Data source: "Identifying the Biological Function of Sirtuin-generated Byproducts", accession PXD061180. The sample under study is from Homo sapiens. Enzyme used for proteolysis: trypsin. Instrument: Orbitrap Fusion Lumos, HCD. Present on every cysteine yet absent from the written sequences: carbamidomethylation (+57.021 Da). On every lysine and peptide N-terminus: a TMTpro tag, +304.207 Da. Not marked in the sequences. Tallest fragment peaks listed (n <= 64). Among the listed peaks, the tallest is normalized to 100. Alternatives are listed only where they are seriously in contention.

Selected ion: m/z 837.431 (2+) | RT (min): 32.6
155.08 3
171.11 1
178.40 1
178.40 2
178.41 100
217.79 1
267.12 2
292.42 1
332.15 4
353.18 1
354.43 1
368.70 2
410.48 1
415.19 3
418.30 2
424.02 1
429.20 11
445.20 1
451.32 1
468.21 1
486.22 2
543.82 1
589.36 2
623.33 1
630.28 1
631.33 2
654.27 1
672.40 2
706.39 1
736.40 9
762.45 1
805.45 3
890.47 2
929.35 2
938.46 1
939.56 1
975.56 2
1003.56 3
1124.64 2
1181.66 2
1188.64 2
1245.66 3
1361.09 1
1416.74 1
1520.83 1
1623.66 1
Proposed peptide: LGGGM[+15.9949]PGLGQGPPTD (prob. 0.99)
Mods: oxidation on M5; Monoisotopic mass: 1672.8415 Da; Intensity explained: 28%; Protein: 26S proteasome non-ATPase regulatory subunit 14 (PSMD14, O00487); Protein positions: 7-21; Organism: Homo sapiens; Stretches of unproven order: P6-G7, G9-Q10, P13-D15
Peak identities: {"y3": 332.15, "int(GPPT)": 353.18, "b1": 418.30, "y4": 429.20, "y5-H2O": 468.21, "y5": 486.22, "b4": 589.36, "y7-NH3": 654.27, "b5-CH4SO": 672.40, "b5": 736.40, "b7": 890.47, "y10": 938.46, "b8-CH4SO": 939.56, "a8": 975.56, "b8": 1003.56, "b10-CH4SO": 1124.64, "b11-CH4SO": 1181.66, "b10": 1188.64, "b11": 1245.66}